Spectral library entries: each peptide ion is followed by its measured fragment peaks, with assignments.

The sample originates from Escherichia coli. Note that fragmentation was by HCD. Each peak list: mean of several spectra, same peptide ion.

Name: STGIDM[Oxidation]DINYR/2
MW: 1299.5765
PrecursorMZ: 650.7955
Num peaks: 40
96.396 163
101.071 270
102.055 151
110.071 973
112.051 768
116.071 524
120.081 713
129.066 197
129.102 615
130.086 267
136.062 358
136.076 790 imm Y
143.081 330
143.118 735
147.113 428
157.133 261
158.092 207 y1-NH3
161.092 299 a2
171.076 448 b2-H2O
171.112 146
175.119 999 y1
185.128 211
186.087 188
189.087 217 b2
205.082 283
228.098 729 b3-H2O
235.144 715
244.092 207
246.109 198 b3
258.145 151
263.138 808
338.181 192 y2
376.223 226
452.225 321 y3
565.310 515 y4
680.334 332 y5
763.373 289 y6-CH4SO
878.398 662 y7-CH4SO
942.395 298 y7
1048.504 209 y9-CH4SO
Probability correct: 99%